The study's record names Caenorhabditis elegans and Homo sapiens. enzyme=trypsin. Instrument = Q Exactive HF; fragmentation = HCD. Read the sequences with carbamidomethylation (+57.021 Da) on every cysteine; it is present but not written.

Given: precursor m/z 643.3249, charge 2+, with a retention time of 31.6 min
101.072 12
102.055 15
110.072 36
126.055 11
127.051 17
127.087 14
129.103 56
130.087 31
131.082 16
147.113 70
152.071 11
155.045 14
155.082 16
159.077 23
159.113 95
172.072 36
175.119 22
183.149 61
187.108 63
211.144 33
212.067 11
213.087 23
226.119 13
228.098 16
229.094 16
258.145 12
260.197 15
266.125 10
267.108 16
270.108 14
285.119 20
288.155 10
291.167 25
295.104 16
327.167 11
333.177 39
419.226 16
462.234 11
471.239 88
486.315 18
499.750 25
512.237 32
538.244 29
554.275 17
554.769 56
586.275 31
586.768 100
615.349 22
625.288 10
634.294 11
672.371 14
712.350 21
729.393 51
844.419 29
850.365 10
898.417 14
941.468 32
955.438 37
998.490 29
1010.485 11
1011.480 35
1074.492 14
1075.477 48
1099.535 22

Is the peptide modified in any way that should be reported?
No modifications to list.

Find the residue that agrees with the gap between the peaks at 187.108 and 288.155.
Gap of 101.047 observed, consistent with residue mass 101.048 for threonine (T).

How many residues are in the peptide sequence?
Its length is 14 residues.

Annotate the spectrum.
101.072 immonium Q, 129.103 y1-H2O, 130.087 y1-NH3, 147.113 y1, 159.113 a2, 187.108 b2, 258.145 int VTG, 270.108 int GPD, 288.155 b3, 291.167 y3, 327.167 b4-H2O, 419.226 y4, 462.234 y10-H2O 2+, 471.239 y10 2+, 499.750 y11 2+, 615.349 y6, 672.371 y7, 729.393 y8, 844.419 y9, 941.468 y10, 998.490 y11, 1099.535 y12

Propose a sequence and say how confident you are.
SVTGPDGGPVQGSK (99%)

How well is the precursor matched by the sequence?
Calculation gives m/z 643.3228, hence an error of +3.3 ppm.

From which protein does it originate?
CSD domain-containing protein (cey-1, O62213, Caenorhabditis elegans), residues 86 to 99.

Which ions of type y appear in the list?
y1, y3, y4, y6, y7, y8, y9, y10, y11 and y12.

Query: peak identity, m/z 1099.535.
m/z 1099.535: y12, the last 12 residues (TGPDGGPVQGSK), charge 1+.